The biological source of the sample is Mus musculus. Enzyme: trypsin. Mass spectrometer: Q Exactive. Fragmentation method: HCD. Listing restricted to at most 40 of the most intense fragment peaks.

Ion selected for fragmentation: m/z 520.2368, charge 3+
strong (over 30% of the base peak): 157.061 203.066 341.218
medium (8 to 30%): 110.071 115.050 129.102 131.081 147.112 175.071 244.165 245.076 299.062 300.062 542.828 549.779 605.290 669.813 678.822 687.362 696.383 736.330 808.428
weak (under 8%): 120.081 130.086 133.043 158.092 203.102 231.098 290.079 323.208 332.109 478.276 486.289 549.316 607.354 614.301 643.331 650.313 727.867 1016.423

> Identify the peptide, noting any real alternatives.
{"SDEEC[Carbamidomethyl]K[GG]FAHPPK": "99%"}

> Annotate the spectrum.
[(110.071, "imm(H)"), (120.081, "imm(F)"), (129.102, "y1-H2O"), (130.086, "y1-NH3"), (133.043, "imm(C(cam))"), (147.112, "y1"), (175.071, "a2"), (203.066, "b2"), (244.165, "y2"), (245.076, "internal DE"), (290.079, "internal EC[Carbamidomethyl]"), (323.208, "y3-H2O"), (332.109, "b3"), (341.218, "y3"), (478.276, "y4"), (549.316, "y5"), (549.779, "y8++"), (605.290, "y9-H2O++"), (614.301, "y9++"), (669.813, "y10-H2O++"), (678.822, "y10++"), (696.383, "y6"), (736.330, "y11++")]